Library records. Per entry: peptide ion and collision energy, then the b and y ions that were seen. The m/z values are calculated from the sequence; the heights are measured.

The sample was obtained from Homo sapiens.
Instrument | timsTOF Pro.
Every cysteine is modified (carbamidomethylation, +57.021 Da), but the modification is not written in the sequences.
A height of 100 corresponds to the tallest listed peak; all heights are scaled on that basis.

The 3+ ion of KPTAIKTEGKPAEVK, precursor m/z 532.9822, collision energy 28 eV
mz:246.181 int:67.4 y2
mz:398.240 int:12.6 b4
mz:435.258 int:34.7 b8²⁺
mz:446.261 int:61.0 y4
mz:479.764 int:100.0 y9²⁺
mz:511.324 int:32.6 b5
mz:527.816 int:54.7 b10²⁺
mz:543.314 int:81.1 y5
mz:543.811 int:57.9 y10²⁺
mz:600.353 int:40.0 y11²⁺
mz:635.872 int:45.3 y12²⁺
mz:676.383 int:56.8 b13²⁺
mz:686.396 int:29.5 y13²⁺
mz:725.917 int:57.9 b14²⁺
mz:728.430 int:11.6 y7
mz:734.922 int:55.8 y14²⁺
mz:857.473 int:12.6 y8
mz:926.531 int:38.9 b9
mz:958.520 int:63.1 y9
mz:1086.615 int:21.1 y10

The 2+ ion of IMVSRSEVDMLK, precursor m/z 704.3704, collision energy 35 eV
mz:260.197 int:69.1 y2
mz:391.237 int:55.9 y3
mz:506.264 int:100.0 y4
mz:605.333 int:41.2 y5
mz:902.476 int:14.7 b8
mz:1017.503 int:77.9 b9
mz:1148.544 int:13.2 b10
mz:1163.609 int:13.2 y10
mz:1261.628 int:13.2 b11

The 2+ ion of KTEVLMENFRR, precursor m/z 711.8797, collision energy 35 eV
mz:458.261 int:80.5 b4
mz:478.288 int:65.9 y3
mz:571.345 int:100.0 b5
mz:592.331 int:31.7 y4
mz:721.374 int:46.3 y5
mz:852.414 int:53.7 y6
mz:965.499 int:48.8 y7
mz:1193.609 int:58.5 y9
mz:1248.641 int:80.5 b10
mz:1294.657 int:24.4 y10

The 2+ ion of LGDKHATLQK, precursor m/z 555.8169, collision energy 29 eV
mz:286.140 int:63.9 b3
mz:388.255 int:55.6 y3
mz:414.235 int:13.9 b4
mz:489.303 int:54.2 y4
mz:551.294 int:100.0 b5
mz:560.340 int:47.2 y5
mz:622.331 int:12.5 b6
mz:697.399 int:33.3 y6
mz:723.378 int:62.5 b7
mz:825.494 int:50.0 y7
mz:836.462 int:12.5 b8
mz:964.521 int:43.1 b9

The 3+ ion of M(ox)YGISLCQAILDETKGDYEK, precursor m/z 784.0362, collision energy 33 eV
mz:311.106 int:24.9 b2
mz:368.127 int:32.7 b3
mz:420.709 int:41.8 y7²⁺
mz:439.219 int:30.9 y3
mz:481.212 int:33.3 b4
mz:568.244 int:38.8 b5
mz:599.285 int:24.2 y10²⁺
mz:611.267 int:24.9 y5
mz:655.827 int:42.4 y11²⁺
mz:681.328 int:43.0 b6
mz:739.362 int:51.5 y6
mz:835.391 int:41.8 y14²⁺
mz:840.410 int:16.4 y7
mz:891.933 int:22.4 y15²⁺
mz:935.449 int:100.0 y16²⁺
mz:969.452 int:13.3 y8
mz:991.991 int:25.5 y17²⁺
mz:1020.501 int:66.7 y18²⁺
mz:1040.454 int:15.8 b9
mz:1084.479 int:16.4 y9
mz:1102.033 int:49.1 y19²⁺
mz:1102.498 int:61.8 b19²⁺
mz:1197.563 int:30.9 y10
mz:1310.647 int:24.2 y11
mz:1381.649 int:29.1 b12
mz:1381.685 int:6.1 y12